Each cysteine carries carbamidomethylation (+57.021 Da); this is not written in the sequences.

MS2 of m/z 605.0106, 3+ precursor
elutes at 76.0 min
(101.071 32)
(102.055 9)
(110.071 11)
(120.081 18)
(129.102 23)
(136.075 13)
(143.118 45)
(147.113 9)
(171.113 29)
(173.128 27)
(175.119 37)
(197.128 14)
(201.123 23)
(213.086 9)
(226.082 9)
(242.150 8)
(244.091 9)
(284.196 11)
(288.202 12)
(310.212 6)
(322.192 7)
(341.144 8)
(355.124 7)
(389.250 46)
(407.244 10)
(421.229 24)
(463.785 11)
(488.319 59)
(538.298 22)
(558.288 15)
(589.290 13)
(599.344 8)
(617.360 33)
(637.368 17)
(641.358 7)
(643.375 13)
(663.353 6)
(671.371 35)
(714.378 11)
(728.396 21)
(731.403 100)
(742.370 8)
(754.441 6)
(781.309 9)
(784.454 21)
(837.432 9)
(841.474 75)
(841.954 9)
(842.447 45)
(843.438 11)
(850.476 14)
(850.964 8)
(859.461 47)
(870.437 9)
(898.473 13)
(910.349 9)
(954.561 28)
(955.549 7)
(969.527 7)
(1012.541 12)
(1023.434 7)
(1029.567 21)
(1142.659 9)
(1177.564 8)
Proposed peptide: LSGDKGIIGLQNEVTLR, probability 0.99
Modifications: none | Chemical formula: C78H137N23O26 | Matched intensity: 68% | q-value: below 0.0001 | Species: Marchantia polymorpha | Measured neutral mass: 1812.010 Da | Residues whose order the peaks leave open: G3-G6
Peak annotations: {"imm(Q)": 101.071, "imm(E)": 102.055, "int GI-CO": 143.118, "int GI": 171.113, "a2": 173.128, "y1": 175.119, "b2": 201.123, "int NE-H2O": 226.082, "int LQ": 242.150, "int NE": 244.091, "int GII": 284.196, "y2": 288.202, "y3": 389.250, "y7-H2O++": 421.229, "y4": 488.319, "b6": 558.288, "y5": 617.360, "a7": 643.375, "b13++": 663.353, "b7": 671.371, "y6-NH3": 714.378, "y6": 731.403, "b8": 784.454, "b9": 841.474, "y16-NH3++": 841.954, "y16++": 850.476, "y7": 859.461, "b10": 954.561, "y9-NH3": 1012.541, "y9": 1029.567, "y10": 1142.659}

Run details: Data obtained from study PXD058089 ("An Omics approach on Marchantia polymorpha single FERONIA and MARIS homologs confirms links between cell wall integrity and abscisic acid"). organism=Marchantia polymorpha. Sample details: run type: fraction series; material: thallus with rhizoids; pooled conditions: Tak-1, Tak-2, Mpfer-1, Mpmri-1; extract: strong cation exchange fractionation; fraction: SCX fraction 8. Proteins were digested with trypsin. Run on Q Exactive Plus, fragmented with HCD.